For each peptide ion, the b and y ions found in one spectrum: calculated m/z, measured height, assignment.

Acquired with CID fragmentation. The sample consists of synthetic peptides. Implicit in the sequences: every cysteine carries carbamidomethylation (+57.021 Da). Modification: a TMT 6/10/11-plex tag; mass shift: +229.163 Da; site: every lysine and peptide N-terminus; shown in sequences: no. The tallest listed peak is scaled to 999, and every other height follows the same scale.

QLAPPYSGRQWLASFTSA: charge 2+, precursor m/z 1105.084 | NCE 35
m/z: 358.229; i: 210; id: b1
m/z: 471.313; i: 410; id: b2
m/z: 542.350; i: 719; id: b3
m/z: 600.340; i: 20; id: b9++
m/z: 639.403; i: 20; id: b4
m/z: 664.370; i: 30; id: b10++
m/z: 757.409; i: 80; id: b11++
m/z: 785.886; i: 10; id: y14++
m/z: 813.951; i: 120; id: b12++
m/z: 834.412; i: 120; id: y15++
m/z: 849.470; i: 250; id: b13++
m/z: 869.931; i: 20; id: y16++
m/z: 882.436; i: 30; id: y8
m/z: 892.986; i: 200; id: b14++
m/z: 899.519; i: 50; id: b6
m/z: 926.473; i: 10; id: y17++
m/z: 966.520; i: 150; id: b15++
m/z: 986.551; i: 60; id: b7
m/z: 1017.044; i: 210; id: b16++
m/z: 1043.572; i: 20; id: b8
m/z: 1060.560; i: 140; id: b17++
m/z: 1166.595; i: 20; id: y10
m/z: 1199.673; i: 20; id: b9
m/z: 1223.617; i: 70; id: y11
m/z: 1310.649; i: 80; id: y12
m/z: 1327.732; i: 30; id: b10
m/z: 1473.712; i: 40; id: y13
m/z: 1513.811; i: 30; id: b11
m/z: 1570.765; i: 90; id: y14
m/z: 1626.895; i: 40; id: b12
m/z: 1667.818; i: 999; id: y15
m/z: 1697.932; i: 40; id: b13
m/z: 1738.855; i: 180; id: y16
m/z: 1851.939; i: 90; id: y17

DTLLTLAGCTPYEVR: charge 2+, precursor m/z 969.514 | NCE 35
m/z: 274.187; i: 47; id: y2
m/z: 345.197; i: 294; id: b1
m/z: 403.230; i: 35; id: y3
m/z: 446.245; i: 317; id: b2
m/z: 491.227; i: 24; id: y8++
m/z: 526.745; i: 12; id: y9++
m/z: 559.329; i: 611; id: b3
m/z: 566.293; i: 24; id: y4
m/z: 663.346; i: 400; id: y5
m/z: 672.413; i: 811; id: b4
m/z: 690.353; i: 47; id: y12++
m/z: 746.895; i: 82; id: y13++
m/z: 764.394; i: 188; id: y6
m/z: 773.461; i: 764; id: b5
m/z: 797.419; i: 59; id: y14++
m/z: 886.545; i: 576; id: b6
m/z: 924.424; i: 294; id: y7
m/z: 957.582; i: 540; id: b7
m/z: 981.446; i: 835; id: y8
m/z: 1014.603; i: 188; id: b8
m/z: 1052.483; i: 940; id: y9
m/z: 1165.567; i: 588; id: y10
m/z: 1174.634; i: 165; id: b9
m/z: 1266.615; i: 999; id: y11
m/z: 1275.682; i: 282; id: b10
m/z: 1379.699; i: 517; id: y12
m/z: 1492.783; i: 200; id: y13
m/z: 1535.798; i: 59; id: b12
m/z: 1593.830; i: 306; id: y14
m/z: 1664.840; i: 259; id: b13
m/z: 1763.909; i: 176; id: b14

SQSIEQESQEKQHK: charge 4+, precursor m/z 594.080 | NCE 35
m/z: 257.171; i: 48; id: y2++
m/z: 317.202; i: 32; id: b1
m/z: 321.200; i: 16; id: y3++
m/z: 333.555; i: 79; id: y4+++
m/z: 376.276; i: 333; id: y1
m/z: 419.256; i: 32; id: y6+++
m/z: 445.261; i: 79; id: b2
m/z: 448.266; i: 301; id: y7+++
m/z: 491.280; i: 111; id: y8+++
m/z: 499.829; i: 285; id: y4++
m/z: 513.335; i: 333; id: y2
m/z: 532.293; i: 412; id: b3
m/z: 533.967; i: 190; id: y9+++
m/z: 564.351; i: 412; id: y5++
m/z: 614.676; i: 159; id: y11+++
m/z: 628.380; i: 270; id: y6++
m/z: 641.393; i: 111; id: y3
m/z: 643.686; i: 48; id: y12+++
m/z: 645.377; i: 555; id: b4
m/z: 666.681; i: 238; id: b13+++
m/z: 671.896; i: 999; id: y7++
m/z: 686.372; i: 63; id: y13+++
m/z: 736.417; i: 650; id: y8++
m/z: 774.419; i: 476; id: b5
m/z: 800.446; i: 333; id: y9++
m/z: 864.968; i: 317; id: y10++
m/z: 866.960; i: 95; id: b11++
m/z: 902.478; i: 127; id: b6
m/z: 930.989; i: 222; id: b12++
m/z: 1031.521; i: 127; id: b7
m/z: 1118.553; i: 32; id: b8

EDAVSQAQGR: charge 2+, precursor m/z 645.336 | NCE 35
m/z: 232.140; i: 10; id: y2
m/z: 359.213; i: 170; id: b1
m/z: 360.199; i: 40; id: y3
m/z: 431.236; i: 60; id: y4
m/z: 466.233; i: 30; id: y9++
m/z: 474.240; i: 999; id: b2
m/z: 545.277; i: 529; id: b3
m/z: 559.295; i: 50; id: y5
m/z: 731.377; i: 120; id: b5
m/z: 745.395; i: 140; id: y7
m/z: 816.432; i: 969; id: y8
m/z: 859.436; i: 180; id: b6
m/z: 930.473; i: 170; id: b7
m/z: 931.459; i: 310; id: y9
m/z: 1058.532; i: 100; id: b8
m/z: 1115.553; i: 90; id: b9

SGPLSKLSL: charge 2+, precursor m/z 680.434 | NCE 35
m/z: 317.202; i: 150; id: b1
m/z: 374.224; i: 130; id: b2
m/z: 471.276; i: 30; id: b3
m/z: 514.829; i: 699; id: b6++
m/z: 522.337; i: 10; id: y8++
m/z: 571.371; i: 639; id: b7++
m/z: 584.361; i: 140; id: b4
m/z: 614.887; i: 999; id: b8++
m/z: 671.393; i: 480; id: b5
m/z: 689.476; i: 100; id: y4
m/z: 776.508; i: 220; id: y5
m/z: 889.592; i: 30; id: y6
m/z: 986.645; i: 270; id: y7
m/z: 1043.666; i: 310; id: y8